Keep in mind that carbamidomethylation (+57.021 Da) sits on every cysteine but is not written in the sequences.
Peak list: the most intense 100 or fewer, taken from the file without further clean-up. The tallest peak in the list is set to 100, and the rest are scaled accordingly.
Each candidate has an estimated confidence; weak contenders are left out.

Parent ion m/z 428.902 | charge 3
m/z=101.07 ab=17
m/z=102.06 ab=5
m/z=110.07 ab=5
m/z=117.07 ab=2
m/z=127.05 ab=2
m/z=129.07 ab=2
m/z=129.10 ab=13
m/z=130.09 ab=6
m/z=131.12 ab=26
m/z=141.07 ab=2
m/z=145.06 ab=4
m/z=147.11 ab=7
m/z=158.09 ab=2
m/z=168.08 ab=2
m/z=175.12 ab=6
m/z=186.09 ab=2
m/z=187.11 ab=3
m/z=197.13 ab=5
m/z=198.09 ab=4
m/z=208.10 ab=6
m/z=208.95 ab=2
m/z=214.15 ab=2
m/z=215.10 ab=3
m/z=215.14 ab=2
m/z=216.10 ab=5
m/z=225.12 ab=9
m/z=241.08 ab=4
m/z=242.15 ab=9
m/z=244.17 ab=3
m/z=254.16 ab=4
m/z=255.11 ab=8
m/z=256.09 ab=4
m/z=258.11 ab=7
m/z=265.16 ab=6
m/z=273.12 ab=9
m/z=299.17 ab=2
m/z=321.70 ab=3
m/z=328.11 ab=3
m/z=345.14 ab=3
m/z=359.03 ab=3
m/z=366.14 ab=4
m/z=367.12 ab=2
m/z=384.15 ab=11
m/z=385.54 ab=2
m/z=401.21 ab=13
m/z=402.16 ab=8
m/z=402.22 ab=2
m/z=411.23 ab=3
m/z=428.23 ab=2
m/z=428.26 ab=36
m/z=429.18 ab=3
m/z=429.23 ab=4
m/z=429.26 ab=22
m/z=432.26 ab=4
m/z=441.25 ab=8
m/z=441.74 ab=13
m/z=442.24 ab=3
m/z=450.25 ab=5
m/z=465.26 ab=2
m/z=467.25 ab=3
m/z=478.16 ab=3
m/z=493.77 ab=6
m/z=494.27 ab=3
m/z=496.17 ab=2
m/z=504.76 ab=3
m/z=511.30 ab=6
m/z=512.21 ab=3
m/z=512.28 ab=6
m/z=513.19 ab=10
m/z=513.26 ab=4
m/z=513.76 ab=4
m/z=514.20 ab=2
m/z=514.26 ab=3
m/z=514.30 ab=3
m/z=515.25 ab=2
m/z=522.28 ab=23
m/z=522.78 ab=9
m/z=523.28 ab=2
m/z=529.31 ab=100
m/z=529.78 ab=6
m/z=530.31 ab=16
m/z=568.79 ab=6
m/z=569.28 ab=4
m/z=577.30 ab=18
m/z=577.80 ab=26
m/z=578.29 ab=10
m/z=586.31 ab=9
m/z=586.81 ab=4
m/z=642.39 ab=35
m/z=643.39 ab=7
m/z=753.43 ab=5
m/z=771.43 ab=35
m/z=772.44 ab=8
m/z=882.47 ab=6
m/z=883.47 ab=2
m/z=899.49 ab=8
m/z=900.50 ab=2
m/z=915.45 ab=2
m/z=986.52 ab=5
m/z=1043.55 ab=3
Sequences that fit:
1. LQGSQELPREK	99%
Elemental formula: C54H93N17O19; Theoretical neutral mass: 1283.6834 Da; Explained intensity: 69%; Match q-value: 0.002; Neutral mass: 1283.684 Da; Stretches of unproven order: R9-E10
Identified fragments: 147.11 [y(1)]; 432.26 [y(3)]; 529.31 [y(4)]; 265.16 [y(4)++]; 642.39 [y(5)]; 321.70 [y(5)++]; 771.43 [y(6)]; 899.49 [y(7)]; 450.25 [y(7)++]; 986.52 [y(8)]; 493.77 [y(8)++]; 1043.55 [y(9)]; 522.28 [y(9)++]; 586.31 [y(10)++]; 242.15 [b(2)]; 299.17 [b(3)]; 129.10 [y(1)-H2O]; 130.09 [y(1)-NH3]; 511.30 [y(4)-H2O]; 512.28 [y(4)-NH3]; 753.43 [y(6)-H2O]; 882.47 [y(7)-NH3]; 441.25 [y(7)-H2O++]; 441.74 [y(7)-NH3++]; 513.76 [y(9)-NH3++]; 577.30 [y(10)-H2O++]; 577.80 [y(10)-NH3++]; 225.12 [b(2)-NH3]; 214.15 [a(2)]; 117.07 [internal-GS-CO]; 127.05 [internal-GS-H2O]; 145.06 [internal-GS]; 158.09 [internal-QG-CO]; 186.09 [internal-QG]; 198.09 [internal-SQ-H2O]; 216.10 [internal-SQ]; 254.16 [internal-PR]; 255.11 [internal-QGS-H2O]; 258.11 [internal-QE]; 273.12 [internal-QGS]; 345.14 [internal-SQE]; 402.16 [internal-GSQE]; 101.07 [imm. Q]; 102.06 [imm. E]; 442.24 [y(7)-NH3++ 13C]; 494.27 [y(8)++ 13C]; 514.26 [y(9)-NH3++ 13C]; 522.78 [y(9)++ 13C]; 523.28 [y(9)++ 13C2]; 530.31 [y(4) 13C]; 578.29 [y(10)-NH3++ 13C]; 586.81 [y(10)++ 13C]; 643.39 [y(5) 13C]; 772.44 [y(6) 13C]; 883.47 [y(7)-NH3 13C]; 900.50 [y(7) 13C]

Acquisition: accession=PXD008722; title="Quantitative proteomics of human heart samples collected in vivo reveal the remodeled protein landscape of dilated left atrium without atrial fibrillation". Sample: Homo sapiens. Sample conditions: material: right atrium biopsy; clinical group: mitral valve regurgitation; fraction: 1. Protein digestion was performed with trypsin. Spectra were acquired by HCD fragmentation; the instrument was Q Exactive.